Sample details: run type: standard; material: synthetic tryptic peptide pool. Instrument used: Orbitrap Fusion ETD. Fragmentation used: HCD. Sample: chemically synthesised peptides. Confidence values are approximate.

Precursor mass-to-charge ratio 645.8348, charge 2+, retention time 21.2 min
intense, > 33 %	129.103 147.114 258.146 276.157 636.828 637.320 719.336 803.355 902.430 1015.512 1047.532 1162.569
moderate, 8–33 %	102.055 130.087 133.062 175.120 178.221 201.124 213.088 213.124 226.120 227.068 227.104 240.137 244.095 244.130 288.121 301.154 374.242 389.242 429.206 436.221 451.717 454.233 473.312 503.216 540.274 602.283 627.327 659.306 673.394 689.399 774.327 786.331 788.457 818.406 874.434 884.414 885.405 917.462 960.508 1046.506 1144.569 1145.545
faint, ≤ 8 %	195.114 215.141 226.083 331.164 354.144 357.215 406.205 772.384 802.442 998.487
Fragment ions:
y1+	147.114
y2+	276.157
y3+	389.242
y7+	788.457
y9+	960.508
y10+	1047.532
y11+	1162.569
b2+	244.130
b3+	331.164
b5+	503.216
b6+	602.283
b8+	803.355
b9+	902.430
b9++	451.717
b10+	1015.512
b11+	1144.569
y1-H2O+	129.103
y1-NH3+	130.087
y2-H2O+	258.146
y11-NH3+	1145.545
b2-H2O+	226.120
b2-NH3+	227.104
b8-NH3+	786.331
b9-H2O+	884.414
b9-NH3+	885.405
b10-NH3+	998.487
a9+	874.434
prec-H2O++	636.828
prec-NH3++	637.320
internal VSN	301.154
imm(E)	102.055
First choice: KDSGDVSNVIEK (99%)
Modifications: none
Chemical formula: C53H91N15O22
Calculated mass: 1289.6463 Da
Intensity explained: 70%
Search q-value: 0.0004
Order taken from the database: G4-D5, S7-N8